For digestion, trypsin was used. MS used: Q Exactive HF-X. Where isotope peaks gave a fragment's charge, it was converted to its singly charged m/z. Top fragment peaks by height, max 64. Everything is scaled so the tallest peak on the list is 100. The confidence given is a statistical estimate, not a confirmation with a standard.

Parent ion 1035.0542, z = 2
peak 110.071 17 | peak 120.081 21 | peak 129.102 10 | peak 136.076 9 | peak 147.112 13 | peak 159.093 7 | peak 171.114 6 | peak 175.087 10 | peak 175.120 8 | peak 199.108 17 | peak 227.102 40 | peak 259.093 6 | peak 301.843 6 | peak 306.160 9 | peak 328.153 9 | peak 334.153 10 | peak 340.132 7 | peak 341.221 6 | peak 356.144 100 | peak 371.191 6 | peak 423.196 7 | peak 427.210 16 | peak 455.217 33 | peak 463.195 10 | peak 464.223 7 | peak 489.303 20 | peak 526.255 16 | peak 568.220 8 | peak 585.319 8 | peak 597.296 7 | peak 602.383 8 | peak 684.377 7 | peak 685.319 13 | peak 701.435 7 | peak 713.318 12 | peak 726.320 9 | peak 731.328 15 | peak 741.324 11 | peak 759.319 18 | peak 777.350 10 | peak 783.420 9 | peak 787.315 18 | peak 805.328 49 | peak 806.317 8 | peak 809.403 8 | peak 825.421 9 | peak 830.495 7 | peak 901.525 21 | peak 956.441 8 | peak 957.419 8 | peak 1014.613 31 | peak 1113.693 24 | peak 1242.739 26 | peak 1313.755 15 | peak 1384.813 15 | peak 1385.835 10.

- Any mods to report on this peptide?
  Nope.

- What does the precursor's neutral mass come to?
  From (m/z − 1.00728) × 2 we get 2068.094 Da.

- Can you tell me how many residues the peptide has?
  Residue count: 20.

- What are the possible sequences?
  ETPEEVAAEVLAEVITAAVK
Probability correct: 99%

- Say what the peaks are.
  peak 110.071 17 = ? | peak 120.081 21 = ? | peak 129.102 10 = y1-H2O | peak 136.076 9 = ? | peak 147.112 13 = y1 | peak 159.093 7 = ? | peak 171.114 6 = ? | peak 175.087 10 = ? | peak 175.120 8 = ? | peak 199.108 17 = ? | peak 227.102 40 = ? | peak 259.093 6 = ? | peak 301.843 6 = ? | peak 306.160 9 = ? | peak 328.153 9 = b3 | peak 334.153 10 = ? | peak 340.132 7 = ? | peak 341.221 6 = ? | peak 356.144 100 = int. PEE | peak 371.191 6 = int. EVAA | peak 423.196 7 = ? | peak 427.210 16 = ? | peak 455.217 33 = ? | peak 463.195 10 = ? | peak 464.223 7 = ? | peak 489.303 20 = y5 | peak 526.255 16 = ? | peak 568.220 8 = b5-H2O | peak 585.319 8 = ? | peak 597.296 7 = ? | peak 602.383 8 = y6 | peak 684.377 7 = ? | peak 685.319 13 = ? | peak 701.435 7 = ? | peak 713.318 12 = ? | peak 726.320 9 = ? | peak 731.328 15 = ? | peak 741.324 11 = ? | peak 759.319 18 = ? | peak 777.350 10 = ? | peak 783.420 9 = ? | peak 787.315 18 = ? | peak 805.328 49 = ? | peak 806.317 8 = ? | peak 809.403 8 = ? | peak 825.421 9 = ? | peak 830.495 7 = y8 | peak 901.525 21 = y9 | peak 956.441 8 = ? | peak 957.419 8 = ? | peak 1014.613 31 = y10 | peak 1113.693 24 = y11 | peak 1242.739 26 = y12 | peak 1313.755 15 = y13 | peak 1384.813 15 = y14 | peak 1385.835 10 = ?.

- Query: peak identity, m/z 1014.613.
  The ion y10 gives the peak at m/z 1014.613; it corresponds to the last 10 residues (LAEVITAAVK), charge 1+.

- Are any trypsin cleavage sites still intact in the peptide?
  No, none.

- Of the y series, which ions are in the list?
  y1, y5, y6, y8, y9, y10, y11, y12, y13 and y14.

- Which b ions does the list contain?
  b3.